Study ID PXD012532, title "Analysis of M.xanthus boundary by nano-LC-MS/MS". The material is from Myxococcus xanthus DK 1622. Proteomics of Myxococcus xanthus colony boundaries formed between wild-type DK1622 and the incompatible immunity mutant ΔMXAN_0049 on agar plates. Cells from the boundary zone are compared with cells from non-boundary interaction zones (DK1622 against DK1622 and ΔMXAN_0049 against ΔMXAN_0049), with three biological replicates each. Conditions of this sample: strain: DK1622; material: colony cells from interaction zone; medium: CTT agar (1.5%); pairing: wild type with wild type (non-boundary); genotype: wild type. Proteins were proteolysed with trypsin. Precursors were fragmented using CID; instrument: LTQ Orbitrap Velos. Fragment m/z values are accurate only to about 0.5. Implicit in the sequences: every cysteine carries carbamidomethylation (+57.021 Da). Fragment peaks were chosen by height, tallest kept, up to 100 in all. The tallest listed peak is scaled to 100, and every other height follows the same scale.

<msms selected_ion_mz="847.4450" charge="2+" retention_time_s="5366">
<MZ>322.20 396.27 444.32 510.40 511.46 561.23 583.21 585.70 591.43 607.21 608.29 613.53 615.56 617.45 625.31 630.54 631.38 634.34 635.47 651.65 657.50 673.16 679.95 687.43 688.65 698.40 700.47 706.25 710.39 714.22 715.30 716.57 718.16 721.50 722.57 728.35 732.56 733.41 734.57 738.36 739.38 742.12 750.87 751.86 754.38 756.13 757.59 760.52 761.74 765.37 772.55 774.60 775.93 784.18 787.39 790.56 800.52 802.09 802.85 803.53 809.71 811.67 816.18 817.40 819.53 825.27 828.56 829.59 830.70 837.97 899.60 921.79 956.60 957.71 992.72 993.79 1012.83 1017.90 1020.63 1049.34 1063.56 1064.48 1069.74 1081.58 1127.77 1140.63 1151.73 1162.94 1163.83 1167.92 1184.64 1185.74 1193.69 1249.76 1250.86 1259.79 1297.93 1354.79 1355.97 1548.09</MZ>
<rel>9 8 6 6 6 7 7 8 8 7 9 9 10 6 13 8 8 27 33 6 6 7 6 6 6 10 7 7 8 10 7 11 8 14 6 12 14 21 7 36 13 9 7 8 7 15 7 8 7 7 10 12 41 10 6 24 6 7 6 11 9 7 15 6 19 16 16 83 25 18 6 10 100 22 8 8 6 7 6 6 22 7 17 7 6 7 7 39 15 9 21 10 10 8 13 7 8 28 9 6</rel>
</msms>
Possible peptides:
1. NPQGLDIPSLFEHVK (firm, 99%)
Molecular formula: C77H120N20O23
Error: -4.8 ppm
Bond coverage: 8 of 14
Protein: Glutamate dehydrogenase (gdhA, Q1D013)
Protein positions: 244-258
Protein's organism: Myxococcus xanthus
Neutral mass: 1692.875 Da
Marked peaks:
772.55: y(6)
956.60: y(8) +PS
1069.74: y(9) +I
1184.64: y(10) +D
1354.79: y(12) +GL
742.12: y(13)(2+) +Q
790.56: y(14)(2+) +P
510.40: b(5)
625.31: b(6) +D
738.36: b(7) +I
774.60: b(14)(2+)
754.38: y(6)-H2O
322.20: b(3)-H2O
608.29: b(6)-NH3
710.39: a(7)
739.38: b(7) M+1
957.71: y(8) M+1
1185.74: y(10) M+1
1355.97: y(12) M+1